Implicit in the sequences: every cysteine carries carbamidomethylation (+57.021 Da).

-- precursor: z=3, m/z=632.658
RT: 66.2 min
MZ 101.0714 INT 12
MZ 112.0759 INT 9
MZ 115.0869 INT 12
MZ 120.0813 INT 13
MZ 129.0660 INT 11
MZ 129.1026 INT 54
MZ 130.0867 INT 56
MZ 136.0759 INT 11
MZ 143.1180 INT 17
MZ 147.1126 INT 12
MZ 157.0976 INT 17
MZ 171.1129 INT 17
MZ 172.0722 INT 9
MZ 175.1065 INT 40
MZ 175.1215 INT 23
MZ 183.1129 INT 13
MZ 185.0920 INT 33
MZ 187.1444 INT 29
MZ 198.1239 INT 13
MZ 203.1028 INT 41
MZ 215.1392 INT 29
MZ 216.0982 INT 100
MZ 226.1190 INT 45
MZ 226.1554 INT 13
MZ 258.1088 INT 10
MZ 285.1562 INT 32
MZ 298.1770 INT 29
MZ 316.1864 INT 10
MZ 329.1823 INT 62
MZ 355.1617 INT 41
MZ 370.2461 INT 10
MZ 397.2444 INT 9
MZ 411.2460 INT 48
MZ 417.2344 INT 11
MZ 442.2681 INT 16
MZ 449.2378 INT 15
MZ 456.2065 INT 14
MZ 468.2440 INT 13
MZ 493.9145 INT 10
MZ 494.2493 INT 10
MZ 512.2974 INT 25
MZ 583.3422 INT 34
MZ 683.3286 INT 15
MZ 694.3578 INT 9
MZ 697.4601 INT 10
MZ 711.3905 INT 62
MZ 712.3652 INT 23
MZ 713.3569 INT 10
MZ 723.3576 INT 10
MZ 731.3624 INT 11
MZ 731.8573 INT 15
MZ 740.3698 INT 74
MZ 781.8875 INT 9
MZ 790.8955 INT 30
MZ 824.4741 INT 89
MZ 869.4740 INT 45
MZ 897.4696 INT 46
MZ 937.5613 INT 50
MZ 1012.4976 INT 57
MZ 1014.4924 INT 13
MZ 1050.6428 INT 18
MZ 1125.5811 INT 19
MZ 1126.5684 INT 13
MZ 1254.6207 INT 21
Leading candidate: TTITPQEIN(+0.98)GKWDHVR (prob. 0.99)
Modified residues: deamidation on N9; Theoretical neutral mass: 1894.9537 Da; Bond coverage: 9 of 15; Source protein: Alpha-actinin-1 (ACTN1, P12814); Organism: Homo sapiens; Neutral mass: 1894.952 Da; Residues whose order the peaks leave open: P5-Q6, G10-D13, H14-V15
Annotated peaks:
101.0714 Q immonium
175.1065 a2
175.1215 y1
185.0920 b2-H2O
203.1028 b2
298.1770 b3-H2O
316.1864 b3
355.1617 internal PQE
411.2460 y3
417.2344 b4
449.2378 y7^2+
456.2065 internal TPQE
468.2440 internal PQEI
683.3286 y11-NH3^2+
731.3624 y12-H2O^2+
731.8573 y12-NH3^2+
740.3698 y12^2+
781.8875 y13-H2O^2+
790.8955 y13^2+
897.4696 y7
1012.4976 y8
1125.5811 y9
1254.6207 y10

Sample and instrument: This one is from Homo sapiens. The fragmentation method was HCD.